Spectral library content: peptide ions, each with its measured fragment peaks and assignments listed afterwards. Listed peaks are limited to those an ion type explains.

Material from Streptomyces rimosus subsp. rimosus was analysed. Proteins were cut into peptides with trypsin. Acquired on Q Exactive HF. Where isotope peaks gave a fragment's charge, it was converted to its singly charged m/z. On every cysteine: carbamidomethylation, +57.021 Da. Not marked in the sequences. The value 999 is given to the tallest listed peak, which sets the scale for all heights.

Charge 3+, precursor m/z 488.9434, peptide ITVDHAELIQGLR
101.0711/51 = Imm-Q;110.0718/415 = Imm-H;112.0873/88 = Imm-R-17;143.1183/145 = GL-28 internal;158.0932/140 = y1-17;171.1135/130 = GL internal;173.1288/110 = TV-28 internal;175.1193/999 = y1;187.1443/126 = a2;197.1288/45 = b2-18
201.1236/57 = TV internal;209.1033/67 = HA internal;215.1393/91 = b2;225.0981/47 = DH-28 internal;242.1508/70 = IQ internal;253.0928/66 = DH internal;271.1772/58 = y2-17;345.2260/108 = y3;352.1594/47 = VDH internal;473.2835/206 = y4
586.3655/110 = y5;676.3613/307 = y12^2;699.4507/111 = y6;766.3709/90 = b7;828.4945/202 = y7;879.4630/81 = b8;899.5325/301 = y8;1036.5897/203 = y9;1151.6145/160 = y10;1250.6827/65 = y11
How sure: 99%

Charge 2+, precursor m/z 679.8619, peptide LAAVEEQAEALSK
101.0716/83 = Imm-Q;129.1028/110 = y1-18;143.1184/330 = AV-28 internal;147.1131/75 = y1;157.1341/423 = a2;171.1133/191 = AV internal;185.1291/999 = b2;201.1239/53 = LS internal;216.1347/41 = y2-18;229.1185/85 = VE internal
234.1458/207 = y2;242.1507/71 = AAV internal;256.1664/806 = b3;272.1248/55 = AEA internal;300.1559/61 = AVE internal;327.2400/169 = a4;347.2299/130 = y3;355.2362/49 = b4;371.1936/41 = AAVE internal;385.2089/56 = AEAL internal
418.2674/252 = y4;458.1870/43 = EEQA internal;547.3110/161 = y5;618.3475/243 = y6;729.3836/69 = y7-17;746.4077/173 = y7;857.4388/56 = y8-18;875.4492/371 = y8;986.4816/139 = y9-18;1004.4925/755 = y9
1103.5612/270 = y10;1174.5996/291 = y11;1245.6368/86 = y12
How sure: 99%

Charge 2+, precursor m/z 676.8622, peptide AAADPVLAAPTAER
115.0872/209 = a2;143.0820/453 = b2;159.0774/15 = AD-28 internal;169.0977/77 = AP internal;169.1340/291 = PV-28 internal;175.1195/115 = y1;185.0930/17 = DP-28 internal;185.1287/16 = LA internal;186.1237/14 = a3;187.0717/28 = AD internal
197.1291/294 = PV internal;213.0878/34 = DP internal;214.1192/132 = b3;240.1345/15 = AAP internal;258.1093/102 = AAD internal;284.1256/33 = ADP internal;310.2128/144 = PVL internal;312.1562/78 = DPV internal;329.1463/177 = b4;355.1612/17 = AADP internal
381.2509/93 = PVLA internal;383.1943/65 = ADPV internal;425.2436/27 = DPVL internal;426.1978/54 = b5;452.2898/53 = PVLAA internal;525.2682/70 = b6;556.2737/55 = y5-17;573.3009/400 = y5;627.3116/18 = y6-17;638.3547/58 = b7
644.3376/422 = y6;709.3879/31 = b8;715.3749/812 = y7;828.4592/793 = y8;927.5276/205 = y9;1007.5545/17 = y10-17;1024.5807/999 = y10;1139.6085/78 = y11;1210.6412/36 = y12
How sure: 99%

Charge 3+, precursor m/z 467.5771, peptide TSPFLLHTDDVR
110.0717/859 = Imm-H;120.0813/999 = Imm-F;161.0923/442 = a2;175.1193/368 = y1;189.0870/194 = b2;274.1876/854 = y2;358.2138/164 = PFL internal;362.6716/86 = y6-18^2;371.6783/92 = y6^2;372.1888/77 = y3-17
404.8859/70 = y10^3;605.2913/191 = y5;742.3480/200 = y6;855.4281/164 = y7;1115.5824/149 = y9
How sure: 99%